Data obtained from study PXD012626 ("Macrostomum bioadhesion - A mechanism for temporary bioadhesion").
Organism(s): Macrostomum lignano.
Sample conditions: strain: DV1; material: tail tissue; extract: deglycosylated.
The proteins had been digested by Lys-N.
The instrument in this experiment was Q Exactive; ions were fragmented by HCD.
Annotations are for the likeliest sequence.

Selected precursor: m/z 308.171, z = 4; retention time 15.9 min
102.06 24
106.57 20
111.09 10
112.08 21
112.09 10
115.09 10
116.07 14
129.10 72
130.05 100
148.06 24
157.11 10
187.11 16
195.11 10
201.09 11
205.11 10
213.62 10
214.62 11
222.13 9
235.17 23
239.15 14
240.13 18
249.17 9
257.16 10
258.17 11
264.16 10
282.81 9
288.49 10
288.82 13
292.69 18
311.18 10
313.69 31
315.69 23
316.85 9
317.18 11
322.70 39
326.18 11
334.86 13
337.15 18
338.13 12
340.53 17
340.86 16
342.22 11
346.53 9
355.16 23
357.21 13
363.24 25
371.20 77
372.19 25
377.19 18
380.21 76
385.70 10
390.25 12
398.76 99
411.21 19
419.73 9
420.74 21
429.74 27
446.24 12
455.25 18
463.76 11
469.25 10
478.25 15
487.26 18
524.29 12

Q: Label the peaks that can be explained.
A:
130.05: y1-H2O
371.20: y6-H2O^2+
380.21: y6^2+
322.70: y5^2+
313.69: y5-H2O^2+
429.74: y7^2+
372.19: b3
102.06: imm. E
148.06: y1
355.16: b3-NH3
420.74: y7-H2O^2+
240.13: b2-NH3
487.26: y8^2+
478.25: y8-H2O^2+
239.15: b2-H2O
201.09: y2-H2O
112.09: imm. R-NH3

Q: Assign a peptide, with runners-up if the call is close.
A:
1. KQDVDRRLAE (99%)

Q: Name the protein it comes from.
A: Paramyosin (A0A1I8JI03), residues 1595 to 1604 (other genes whose proteins hold it: 3).